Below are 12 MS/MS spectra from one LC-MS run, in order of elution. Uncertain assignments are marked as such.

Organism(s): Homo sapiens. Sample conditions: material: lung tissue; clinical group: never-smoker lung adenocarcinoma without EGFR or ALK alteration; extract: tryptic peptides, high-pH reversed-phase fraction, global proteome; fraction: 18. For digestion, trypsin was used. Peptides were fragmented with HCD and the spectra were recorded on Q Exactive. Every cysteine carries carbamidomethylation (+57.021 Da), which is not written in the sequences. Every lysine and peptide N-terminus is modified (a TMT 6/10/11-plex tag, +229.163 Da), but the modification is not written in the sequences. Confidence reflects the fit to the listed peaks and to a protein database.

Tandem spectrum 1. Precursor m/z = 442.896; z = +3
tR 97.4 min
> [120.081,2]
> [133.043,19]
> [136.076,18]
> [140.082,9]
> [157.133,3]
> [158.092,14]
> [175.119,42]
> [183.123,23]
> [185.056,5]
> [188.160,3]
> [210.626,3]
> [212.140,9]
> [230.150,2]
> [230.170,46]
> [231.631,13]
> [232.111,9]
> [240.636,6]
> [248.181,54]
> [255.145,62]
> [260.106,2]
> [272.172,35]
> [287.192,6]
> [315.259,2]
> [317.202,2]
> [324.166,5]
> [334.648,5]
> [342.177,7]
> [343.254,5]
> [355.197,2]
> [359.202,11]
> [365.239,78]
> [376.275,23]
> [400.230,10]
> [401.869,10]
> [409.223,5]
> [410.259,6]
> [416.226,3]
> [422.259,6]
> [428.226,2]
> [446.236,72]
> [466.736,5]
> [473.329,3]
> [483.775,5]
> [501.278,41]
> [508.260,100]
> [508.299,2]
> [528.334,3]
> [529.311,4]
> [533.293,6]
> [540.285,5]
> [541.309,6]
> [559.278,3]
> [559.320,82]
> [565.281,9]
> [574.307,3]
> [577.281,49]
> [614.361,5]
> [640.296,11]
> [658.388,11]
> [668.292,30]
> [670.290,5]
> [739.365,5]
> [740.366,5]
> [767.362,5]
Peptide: YDCVISSPR as its M+1 isotope - 99%
Fragment matches: 133.043 [imm(C(cam))], 136.076 [imm(Y)], 158.092 [y1-NH3], 175.119 [y1], 230.170 [cleaved tag], 232.111 [internal CV-CO], 255.145 [y2-NH3], 260.106 [internal CV], 272.172 [y2], 342.177 [y3-NH3], 359.202 [y3], 365.239 [a1], 428.226 [y4-H2O], 446.236 [y4], 508.260 [b2], 541.309 [y5-H2O], 559.320 [y5], 640.296 [a3], 658.388 [y6], 668.292 [b3], 739.365 [a4], 740.366 [a4 13C], 767.362 [b4]

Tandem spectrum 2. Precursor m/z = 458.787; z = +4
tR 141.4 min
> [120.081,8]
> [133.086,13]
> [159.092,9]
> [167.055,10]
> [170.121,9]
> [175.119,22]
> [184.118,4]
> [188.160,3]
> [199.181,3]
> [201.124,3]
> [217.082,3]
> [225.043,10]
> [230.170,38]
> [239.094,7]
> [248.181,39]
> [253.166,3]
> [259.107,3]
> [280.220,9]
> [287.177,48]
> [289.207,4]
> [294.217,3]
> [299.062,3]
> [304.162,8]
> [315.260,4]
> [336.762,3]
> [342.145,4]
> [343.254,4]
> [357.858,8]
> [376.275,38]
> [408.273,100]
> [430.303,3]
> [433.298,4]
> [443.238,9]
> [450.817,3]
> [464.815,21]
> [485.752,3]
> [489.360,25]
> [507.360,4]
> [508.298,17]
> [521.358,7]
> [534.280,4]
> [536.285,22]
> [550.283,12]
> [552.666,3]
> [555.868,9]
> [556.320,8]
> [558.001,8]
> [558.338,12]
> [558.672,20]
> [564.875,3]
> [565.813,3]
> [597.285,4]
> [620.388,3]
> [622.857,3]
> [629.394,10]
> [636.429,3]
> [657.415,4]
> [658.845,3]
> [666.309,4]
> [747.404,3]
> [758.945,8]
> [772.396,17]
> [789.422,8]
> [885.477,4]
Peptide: KLDLISELRER as its M+2 isotope - 99%
Fragment matches: 175.119 [y1], 201.124 [internal IS], 217.082 [internal SE], 230.170 [cleaved tag], 287.177 [y4 2+], 294.217 [b1 2+], 304.162 [y2], 408.273 [b3 2+], 443.238 [y3-NH3], 464.815 [b4 2+], 508.298 [y8 2+], 521.358 [b5 2+], 555.868 [b6-H2O 2+], 556.320 [y4-NH3], 564.875 [b6 2+], 565.813 [y9 2+], 620.388 [b7-H2O 2+], 629.394 [b7 2+], 772.396 [y6-NH3], 789.422 [y6], 885.477 [y7-NH3]

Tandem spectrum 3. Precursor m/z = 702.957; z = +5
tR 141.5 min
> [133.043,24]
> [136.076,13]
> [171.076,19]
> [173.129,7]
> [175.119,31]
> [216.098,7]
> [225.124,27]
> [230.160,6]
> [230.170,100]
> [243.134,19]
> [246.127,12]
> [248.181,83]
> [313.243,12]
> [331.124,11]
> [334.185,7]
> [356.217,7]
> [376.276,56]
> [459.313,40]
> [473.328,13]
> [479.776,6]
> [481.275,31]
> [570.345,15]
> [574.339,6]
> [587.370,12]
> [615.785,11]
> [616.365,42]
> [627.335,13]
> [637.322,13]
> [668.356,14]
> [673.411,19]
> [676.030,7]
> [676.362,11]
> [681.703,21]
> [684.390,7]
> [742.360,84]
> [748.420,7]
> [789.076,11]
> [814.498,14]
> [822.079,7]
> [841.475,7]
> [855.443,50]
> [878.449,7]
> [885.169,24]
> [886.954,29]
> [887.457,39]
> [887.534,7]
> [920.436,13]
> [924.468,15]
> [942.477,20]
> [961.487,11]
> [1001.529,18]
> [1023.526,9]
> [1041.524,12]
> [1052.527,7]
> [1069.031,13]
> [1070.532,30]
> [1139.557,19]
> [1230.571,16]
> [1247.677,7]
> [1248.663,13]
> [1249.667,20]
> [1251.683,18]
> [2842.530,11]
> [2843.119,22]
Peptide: FSYDLSQCINQMKEVKEQCEER as its M+2 isotope - 85%
Fragment matches: 133.043 [imm(C(cam))], 136.076 [imm(Y)], 175.119 [y1], 230.170 [cleaved tag], 627.335 [b3], 742.360 [b4], 855.443 [b5], 924.468 [b6-H2O], 942.477 [b6], 961.487 [y19 3+], 1052.527 [b7-H2O], 1070.532 [b7], 1230.571 [b8]

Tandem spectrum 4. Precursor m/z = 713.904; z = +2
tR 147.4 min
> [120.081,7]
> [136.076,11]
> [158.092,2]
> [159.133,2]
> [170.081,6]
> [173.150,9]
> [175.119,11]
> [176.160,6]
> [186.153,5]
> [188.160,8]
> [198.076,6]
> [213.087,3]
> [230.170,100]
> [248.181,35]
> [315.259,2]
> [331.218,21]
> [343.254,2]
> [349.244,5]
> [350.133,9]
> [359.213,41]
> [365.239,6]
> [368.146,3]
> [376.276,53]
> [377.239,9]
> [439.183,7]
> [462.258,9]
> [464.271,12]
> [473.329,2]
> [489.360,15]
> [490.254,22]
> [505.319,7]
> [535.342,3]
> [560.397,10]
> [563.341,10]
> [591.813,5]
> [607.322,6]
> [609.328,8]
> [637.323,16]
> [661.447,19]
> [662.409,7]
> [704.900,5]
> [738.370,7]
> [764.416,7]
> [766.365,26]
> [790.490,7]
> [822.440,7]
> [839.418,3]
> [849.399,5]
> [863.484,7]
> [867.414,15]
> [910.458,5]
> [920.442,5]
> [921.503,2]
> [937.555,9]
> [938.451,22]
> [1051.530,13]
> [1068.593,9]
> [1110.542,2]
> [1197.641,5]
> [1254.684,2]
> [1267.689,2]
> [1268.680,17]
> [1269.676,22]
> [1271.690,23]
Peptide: EMFETAIK - 99%
Fragment matches: 120.081 [imm(F)], 230.170 [cleaved tag], 331.218 [a1], 359.213 [b1], 376.276 [y1], 462.258 [a2], 489.360 [y2], 490.254 [b2], 560.397 [y3], 609.328 [a3], 637.323 [b3], 661.447 [y4], 704.900 [parent-H2O 2+], 738.370 [a4], 766.365 [b4], 790.490 [y5], 839.418 [a5], 849.399 [b5-H2O], 867.414 [b5], 910.458 [a6], 920.442 [b6-H2O], 937.555 [y6], 938.451 [b6], 1051.530 [b7], 1068.593 [y7]

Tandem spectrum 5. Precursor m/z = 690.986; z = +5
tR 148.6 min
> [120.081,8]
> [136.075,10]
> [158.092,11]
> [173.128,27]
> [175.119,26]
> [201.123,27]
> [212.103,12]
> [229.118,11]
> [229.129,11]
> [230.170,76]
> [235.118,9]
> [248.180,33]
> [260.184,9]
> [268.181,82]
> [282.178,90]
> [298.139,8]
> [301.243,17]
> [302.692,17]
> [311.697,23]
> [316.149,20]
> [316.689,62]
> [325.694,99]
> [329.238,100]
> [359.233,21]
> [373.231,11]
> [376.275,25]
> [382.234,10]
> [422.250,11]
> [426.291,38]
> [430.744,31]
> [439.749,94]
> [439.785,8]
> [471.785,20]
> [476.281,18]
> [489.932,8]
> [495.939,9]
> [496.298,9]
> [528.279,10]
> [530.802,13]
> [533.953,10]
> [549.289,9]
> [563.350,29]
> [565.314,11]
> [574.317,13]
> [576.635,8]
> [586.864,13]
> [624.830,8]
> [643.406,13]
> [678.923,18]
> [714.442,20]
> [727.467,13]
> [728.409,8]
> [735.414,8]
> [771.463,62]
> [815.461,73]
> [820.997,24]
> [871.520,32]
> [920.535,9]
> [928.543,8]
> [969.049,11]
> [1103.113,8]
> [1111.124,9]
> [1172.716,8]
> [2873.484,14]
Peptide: VPHSLDLSSPNM(+15.99)ANTVNAALKPLETLSR as its M+1 isotope - 75% or VPHSLDLSSP(+15.99)NMANTVNAALKPLETLSR as its M+1 isotope - 15%
The fragments leave the site open.
Fragment matches, taking the likeliest candidate: 158.092 [y1-NH3], 173.128 [internal SL-CO], 175.119 [y1], 201.123 [internal SL], 212.103 [internal PN], 229.118 [internal LD], 230.170 [cleaved tag], 235.118 [internal PH], 282.178 [b3 2+], 298.139 [internal SLD-H2O], 301.243 [a1], 316.149 [internal SLD], 316.689 [b4-H2O 2+], 325.694 [b4 2+], 329.238 [b1], 373.231 [b5-H2O 2+], 382.234 [b5 2+], 426.291 [b2], 430.744 [b6-H2O 2+], 439.749 [b6 2+], 476.281 [y4], 530.802 [b8-H2O 2+], 563.350 [b3], 574.317 [b9-H2O 2+], 586.864 [y8 2+], 643.406 [y9 2+], 678.923 [y10 2+], 714.442 [y11 2+], 771.463 [y12 2+], 815.461 [y7], 820.997 [y13 2+], 871.520 [y14 2+], 928.543 [y15 2+], 1172.716 [y8]

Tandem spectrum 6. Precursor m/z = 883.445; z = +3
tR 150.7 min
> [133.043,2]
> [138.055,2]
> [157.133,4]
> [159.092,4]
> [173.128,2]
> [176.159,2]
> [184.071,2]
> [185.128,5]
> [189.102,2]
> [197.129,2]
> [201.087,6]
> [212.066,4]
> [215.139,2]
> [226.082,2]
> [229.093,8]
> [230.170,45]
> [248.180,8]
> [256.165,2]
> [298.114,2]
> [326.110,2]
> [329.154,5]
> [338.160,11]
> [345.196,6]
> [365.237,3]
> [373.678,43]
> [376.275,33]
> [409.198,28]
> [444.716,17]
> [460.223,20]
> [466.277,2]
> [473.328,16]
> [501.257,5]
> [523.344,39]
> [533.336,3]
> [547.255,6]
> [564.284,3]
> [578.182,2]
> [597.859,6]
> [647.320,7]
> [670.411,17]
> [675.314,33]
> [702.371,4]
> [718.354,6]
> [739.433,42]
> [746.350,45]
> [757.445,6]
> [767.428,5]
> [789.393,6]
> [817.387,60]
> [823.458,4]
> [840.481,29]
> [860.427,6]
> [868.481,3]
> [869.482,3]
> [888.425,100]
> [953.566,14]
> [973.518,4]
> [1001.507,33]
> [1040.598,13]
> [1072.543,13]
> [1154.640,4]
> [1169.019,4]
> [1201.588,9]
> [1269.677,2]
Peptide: DDSQAAAIAENNNSIM(+15.99)SFFK as its M+1 isotope - 95%
Fragment matches: 157.133 [internal AI-CO], 185.128 [internal AI], 201.087 [internal AE], 229.093 [internal NN], 230.170 [cleaved tag], 256.165 [internal AAI], 345.196 [b1], 376.275 [y1], 460.223 [b2], 523.344 [y2], 547.255 [b3], 647.320 [a4], 670.411 [y3], 675.314 [b4], 718.354 [a5], 739.433 [y4-H2O], 746.350 [b5], 757.445 [y4], 789.393 [a6], 817.387 [b6], 840.481 [y5-CH4SO], 860.427 [a7], 888.425 [b7], 953.566 [y6-CH4SO], 973.518 [a8], 1001.507 [b8], 1040.598 [y7-CH4SO], 1072.543 [b9], 1154.640 [y8-CH4SO], 1201.588 [b10]

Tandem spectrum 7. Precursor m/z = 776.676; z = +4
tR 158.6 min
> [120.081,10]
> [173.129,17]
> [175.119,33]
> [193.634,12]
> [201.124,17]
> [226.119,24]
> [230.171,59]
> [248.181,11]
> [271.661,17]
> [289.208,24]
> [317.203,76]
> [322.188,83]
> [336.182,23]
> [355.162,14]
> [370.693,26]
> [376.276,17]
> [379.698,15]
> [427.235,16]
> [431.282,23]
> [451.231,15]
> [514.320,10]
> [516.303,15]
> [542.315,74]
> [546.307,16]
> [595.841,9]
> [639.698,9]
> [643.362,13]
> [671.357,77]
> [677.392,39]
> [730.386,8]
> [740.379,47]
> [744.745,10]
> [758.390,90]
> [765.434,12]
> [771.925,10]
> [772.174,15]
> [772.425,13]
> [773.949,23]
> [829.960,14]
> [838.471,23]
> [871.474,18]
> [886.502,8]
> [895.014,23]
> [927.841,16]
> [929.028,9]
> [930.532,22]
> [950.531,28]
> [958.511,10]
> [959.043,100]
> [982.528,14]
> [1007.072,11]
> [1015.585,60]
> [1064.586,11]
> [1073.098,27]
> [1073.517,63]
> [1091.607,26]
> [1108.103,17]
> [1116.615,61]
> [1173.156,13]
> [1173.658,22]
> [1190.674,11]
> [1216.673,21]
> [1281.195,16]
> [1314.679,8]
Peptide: SPQESLSDLGAIESLRVPGKEEFR as its M+1 isotope - 99%
Fragment matches: 120.081 [imm(F)], 173.129 [internal SL-CO], 175.119 [y1], 201.124 [internal SL], 226.119 [y3 2+], 230.171 [cleaved tag], 289.208 [a1], 317.203 [b1], 322.188 [y2], 355.162 [internal PQE], 451.231 [y3], 514.320 [a3], 516.303 [y11 3+], 542.315 [b3], 546.307 [y7 2+], 595.841 [y8 2+], 639.698 [y15 3+], 643.362 [a4], 671.357 [b4], 677.392 [y16 3+], 740.379 [b5-H2O], 744.745 [y18 3+], 758.390 [b5], 765.434 [y11-NH3 2+], 771.925 [parent-H2O 4+], 772.174 [parent-NH3 4+], 772.425 [parent-NH3 4+ 13C], 773.949 [y11 2+], 829.960 [y12-NH3 2+], 838.471 [y12 2+], 871.474 [b6], 886.502 [y13-NH3 2+], 895.014 [y13 2+], 927.841 [b22 3+], 930.532 [y14 2+], 950.531 [y15-NH3 2+], 958.511 [b7], 959.043 [y15 2+], 1007.072 [y16-NH3 2+], 1015.585 [y16 2+], 1064.586 [y17-NH3 2+], 1073.098 [y17 2+], 1091.607 [y7], 1108.103 [y18-NH3 2+], 1116.615 [y18 2+], 1173.156 [y19 2+], 1173.658 [y8-NH3], 1190.674 [y8], 1216.673 [y20 2+], 1281.195 [y21 2+], 1314.679 [b11]

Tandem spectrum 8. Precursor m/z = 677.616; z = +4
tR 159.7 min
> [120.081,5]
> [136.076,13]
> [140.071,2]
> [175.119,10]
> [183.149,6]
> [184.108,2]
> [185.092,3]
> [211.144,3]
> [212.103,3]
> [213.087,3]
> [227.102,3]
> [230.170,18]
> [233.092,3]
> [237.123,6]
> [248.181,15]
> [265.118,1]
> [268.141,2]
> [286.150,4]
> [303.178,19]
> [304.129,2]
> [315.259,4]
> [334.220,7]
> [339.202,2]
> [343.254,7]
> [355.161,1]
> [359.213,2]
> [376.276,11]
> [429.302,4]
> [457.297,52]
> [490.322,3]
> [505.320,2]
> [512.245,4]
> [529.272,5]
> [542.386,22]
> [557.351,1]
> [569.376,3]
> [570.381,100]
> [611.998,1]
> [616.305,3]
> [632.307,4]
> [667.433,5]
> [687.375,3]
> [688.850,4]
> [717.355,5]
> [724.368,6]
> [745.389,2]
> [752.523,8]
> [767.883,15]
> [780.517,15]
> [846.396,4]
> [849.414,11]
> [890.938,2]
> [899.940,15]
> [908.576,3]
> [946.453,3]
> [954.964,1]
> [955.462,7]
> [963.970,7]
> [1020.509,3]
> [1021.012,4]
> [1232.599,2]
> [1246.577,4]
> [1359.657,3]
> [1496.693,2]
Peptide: INLPIQTYSALNFRETSPEQR as its M+1 isotope - 99%
Fragment matches: 120.081 [imm(F)], 136.076 [imm(Y)], 175.119 [y1], 183.149 [internal LP-CO], 185.092 [internal SP], 211.144 [internal LP], 227.102 [internal PE], 230.170 [cleaved tag], 237.123 [internal TY-CO], 265.118 [internal TY], 286.150 [y2-NH3], 303.178 [y2], 315.259 [a1], 339.202 [internal PIQ], 343.254 [b1], 355.161 [internal PEQ], 429.302 [a2], 457.297 [b2], 512.245 [y4-NH3], 529.272 [y4], 542.386 [a3], 570.381 [b3], 616.305 [y5], 632.307 [y10 2+], 667.433 [b4], 688.850 [y11 2+], 717.355 [y6], 724.368 [y12 2+], 752.523 [a5], 767.883 [y13 2+], 780.517 [b5], 846.396 [y7], 849.414 [y14 2+], 890.938 [y15-H2O 2+], 899.940 [y15 2+], 908.576 [b6], 954.964 [y16-H2O 2+], 955.462 [y16-NH3 2+], 963.970 [y16 2+], 1020.509 [y17 2+], 1021.012 [y17 2+ 13C], 1246.577 [y10-NH3], 1359.657 [y11-NH3]

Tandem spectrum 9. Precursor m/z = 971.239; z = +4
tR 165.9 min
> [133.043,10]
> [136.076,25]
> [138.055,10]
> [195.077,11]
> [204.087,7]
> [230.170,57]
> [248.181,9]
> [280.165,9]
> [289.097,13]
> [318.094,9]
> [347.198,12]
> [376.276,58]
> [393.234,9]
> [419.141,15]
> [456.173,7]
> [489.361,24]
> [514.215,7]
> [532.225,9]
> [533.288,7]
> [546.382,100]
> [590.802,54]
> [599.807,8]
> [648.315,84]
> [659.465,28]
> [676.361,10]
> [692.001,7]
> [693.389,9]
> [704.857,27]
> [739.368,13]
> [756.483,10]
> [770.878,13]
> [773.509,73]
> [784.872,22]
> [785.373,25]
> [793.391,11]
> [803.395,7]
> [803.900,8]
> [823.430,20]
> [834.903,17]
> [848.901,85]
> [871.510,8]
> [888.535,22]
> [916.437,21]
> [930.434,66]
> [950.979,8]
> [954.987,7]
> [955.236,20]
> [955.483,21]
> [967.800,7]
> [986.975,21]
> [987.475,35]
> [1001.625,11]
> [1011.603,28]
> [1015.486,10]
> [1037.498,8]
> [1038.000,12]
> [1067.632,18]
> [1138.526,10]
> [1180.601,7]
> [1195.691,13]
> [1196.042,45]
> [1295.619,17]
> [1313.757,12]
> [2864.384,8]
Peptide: YGSRFPQDDLCQYITSDDLTQM(+15.99)LDNLGLK as its M+1 isotope - 98%
Fragment matches: 133.043 [imm(C(cam))], 136.076 [imm(Y)], 230.170 [cleaved tag], 289.097 [internal CQ], 318.094 [internal SDD], 347.198 [b4 2+], 376.276 [y1], 393.234 [b1], 419.141 [internal TSDD], 456.173 [internal PQDD], 489.361 [y2], 533.288 [b7 2+], 546.382 [y3], 590.802 [b8 2+], 648.315 [b9 2+], 659.465 [y4], 676.361 [b4-NH3], 693.389 [b4], 704.857 [b10 2+], 756.483 [y5-NH3], 773.509 [y5], 784.872 [b11 2+], 785.373 [b11 2+ 13C], 823.430 [b5-NH3], 848.901 [b12 2+], 871.510 [y6-NH3], 888.535 [y6], 930.434 [b13 2+], 954.987 [y15 2+], 955.483 [y15 2+ 13C], 986.975 [b14 2+], 987.475 [b14 2+ 13C], 1001.625 [y7], 1037.498 [b15 2+], 1038.000 [b15 2+ 13C], 1138.526 [b17 2+], 1180.601 [b8], 1196.042 [b18 2+], 1295.619 [b9], 1313.757 [y10-CH4SO]

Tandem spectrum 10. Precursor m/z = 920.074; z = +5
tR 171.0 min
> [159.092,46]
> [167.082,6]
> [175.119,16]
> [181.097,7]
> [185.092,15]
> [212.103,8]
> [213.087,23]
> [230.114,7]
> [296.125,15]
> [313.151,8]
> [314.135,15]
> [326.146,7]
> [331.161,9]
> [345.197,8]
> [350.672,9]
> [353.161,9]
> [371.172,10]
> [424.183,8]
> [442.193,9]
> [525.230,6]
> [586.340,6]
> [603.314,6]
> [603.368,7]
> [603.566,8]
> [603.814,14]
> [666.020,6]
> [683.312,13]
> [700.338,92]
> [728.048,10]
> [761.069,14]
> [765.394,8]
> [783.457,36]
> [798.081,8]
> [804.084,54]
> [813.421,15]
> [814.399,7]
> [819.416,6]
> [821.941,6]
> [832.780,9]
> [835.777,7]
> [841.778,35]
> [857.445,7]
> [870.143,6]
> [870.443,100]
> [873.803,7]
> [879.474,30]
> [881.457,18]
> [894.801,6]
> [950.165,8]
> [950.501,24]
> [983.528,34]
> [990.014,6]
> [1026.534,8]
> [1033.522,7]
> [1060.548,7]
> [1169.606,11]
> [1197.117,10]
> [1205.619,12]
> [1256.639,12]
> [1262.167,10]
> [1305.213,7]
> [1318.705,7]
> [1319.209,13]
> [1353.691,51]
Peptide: DIQM(+15.99)PDGIRREEFVQWVELLPDTQTPSWLGLPNNAER as its M+1 isotope - 70% or DIQMP(+15.99)DGIRREEFVQWVELLPDTQTPSWLGLPNNAER as its M+1 isotope - 5% or DIQMPDGIRREEFVQWVELLP(+15.99)DTQTPSWLGLPNNAER as its M+1 isotope - 5%
The fragments leave the site open.
Fragment matches, taking the likeliest candidate: 159.092 [imm(W)], 167.082 [internal PS-H2O], 175.119 [y1], 185.092 [internal PS], 212.103 [internal PN], 213.087 [internal PD], 230.114 [internal TQ], 296.125 [internal PDT-H2O], 313.151 [internal TQT-H2O], 314.135 [internal PDT], 326.146 [internal PNN], 331.161 [internal TQT], 345.197 [b1], 350.672 [y6 2+], 353.161 [internal PSW-H2O], 371.172 [internal PSW], 442.193 [internal PDTQ], 586.340 [b3], 683.312 [y6-NH3], 700.338 [y6], 813.421 [y7], 870.443 [y8], 881.457 [b6-CH4SO], 983.528 [y9], 1169.606 [y10], 1256.639 [y11], 1353.691 [y12]

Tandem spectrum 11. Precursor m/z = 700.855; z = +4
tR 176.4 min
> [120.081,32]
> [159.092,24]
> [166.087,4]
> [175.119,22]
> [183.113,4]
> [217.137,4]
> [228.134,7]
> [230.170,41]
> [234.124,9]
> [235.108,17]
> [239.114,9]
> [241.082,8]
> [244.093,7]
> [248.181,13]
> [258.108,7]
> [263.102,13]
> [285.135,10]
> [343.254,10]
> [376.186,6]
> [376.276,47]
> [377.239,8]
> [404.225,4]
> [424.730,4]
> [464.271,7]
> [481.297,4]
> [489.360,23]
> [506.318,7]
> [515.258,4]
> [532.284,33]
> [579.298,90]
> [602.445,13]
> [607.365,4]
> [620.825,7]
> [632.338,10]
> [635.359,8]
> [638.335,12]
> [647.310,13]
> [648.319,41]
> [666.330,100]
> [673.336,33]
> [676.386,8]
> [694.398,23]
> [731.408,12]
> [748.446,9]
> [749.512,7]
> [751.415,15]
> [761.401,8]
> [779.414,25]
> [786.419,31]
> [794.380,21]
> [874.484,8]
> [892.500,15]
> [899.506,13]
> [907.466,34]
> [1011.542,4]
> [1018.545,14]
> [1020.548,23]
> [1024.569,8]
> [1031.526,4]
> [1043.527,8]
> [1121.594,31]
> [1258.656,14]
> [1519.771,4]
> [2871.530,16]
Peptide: FSDSLQEMINFHTILFDQTQR as its M+1 isotope - 98%
Fragment matches: 120.081 [imm(F)], 175.119 [y1], 228.134 [internal IN], 230.170 [cleaved tag], 235.108 [internal FD-CO], 239.114 [internal HT], 244.093 [internal DQ], 258.108 [internal QE], 263.102 [internal FD], 285.135 [internal FH], 376.186 [internal LFD], 377.239 [b1], 404.225 [y3], 464.271 [b2], 515.258 [y4-NH3], 532.284 [y4], 579.298 [b3], 620.825 [y10-H2O 2+], 638.335 [a4], 647.310 [y5], 648.319 [b4-H2O], 666.330 [b4], 751.415 [a5], 761.401 [b5-H2O], 779.414 [b5], 794.380 [y6], 907.466 [b6], 1020.548 [y8], 1121.594 [y9], 1258.656 [y10], 1519.771 [y12]

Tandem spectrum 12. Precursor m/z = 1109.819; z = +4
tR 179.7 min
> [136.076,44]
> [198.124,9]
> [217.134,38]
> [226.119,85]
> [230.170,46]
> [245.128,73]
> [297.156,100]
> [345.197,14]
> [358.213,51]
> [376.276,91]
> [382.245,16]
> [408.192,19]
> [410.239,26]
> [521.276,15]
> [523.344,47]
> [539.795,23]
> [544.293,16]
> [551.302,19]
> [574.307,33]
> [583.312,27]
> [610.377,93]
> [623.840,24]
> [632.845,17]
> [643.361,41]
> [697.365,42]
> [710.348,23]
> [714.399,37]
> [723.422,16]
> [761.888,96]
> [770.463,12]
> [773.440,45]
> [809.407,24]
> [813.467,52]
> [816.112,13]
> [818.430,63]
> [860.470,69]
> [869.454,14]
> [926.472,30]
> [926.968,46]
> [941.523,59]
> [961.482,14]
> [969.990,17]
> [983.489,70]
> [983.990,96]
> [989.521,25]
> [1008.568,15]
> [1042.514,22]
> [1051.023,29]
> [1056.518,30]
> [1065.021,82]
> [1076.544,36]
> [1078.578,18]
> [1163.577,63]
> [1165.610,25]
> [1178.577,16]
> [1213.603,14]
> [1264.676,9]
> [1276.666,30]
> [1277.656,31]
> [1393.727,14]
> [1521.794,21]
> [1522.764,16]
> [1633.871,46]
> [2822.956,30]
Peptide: DQAVAVQHSVEEITDNYPQAIVYPFIISSESYSFK as its M+3 isotope - 65% or DQAVAVQHSVEEITDNYPQ(+0.98)AIVYPFIISSESYSFK as its M+2 isotope - 30%
The 1 Da shift has two readings: isotope or deamidation.
Fragment matches, taking the likeliest candidate: 136.076 [imm(Y)], 198.124 [internal PQ-CO], 217.134 [internal PF-CO], 226.119 [internal PQ], 230.170 [cleaved tag], 245.128 [internal PF], 297.156 [internal PQA], 345.197 [b1], 358.213 [internal PFI], 376.276 [y1], 408.192 [internal YPF], 410.239 [internal PQAI], 521.276 [internal YPFI], 523.344 [y2], 539.795 [b8 2+], 544.293 [b3], 574.307 [b9-H2O 2+], 583.312 [b9 2+], 610.377 [y3], 623.840 [b10-H2O 2+], 632.845 [b10 2+], 643.361 [b4], 697.365 [b11 2+], 714.399 [b5], 761.888 [b12 2+], 773.440 [y4], 813.467 [b6], 818.430 [b13 2+], 860.470 [y5], 926.472 [b15 2+], 926.968 [b15 2+ 13C], 941.523 [b7], 983.489 [b16 2+], 983.990 [b16 2+ 13C], 989.521 [y6], 1065.021 [b17 2+], 1076.544 [y7], 1078.578 [b8], 1163.577 [y8], 1165.610 [b9], 1264.676 [b10], 1276.666 [y9], 1393.727 [b11], 1522.764 [b12], 1633.871 [y12]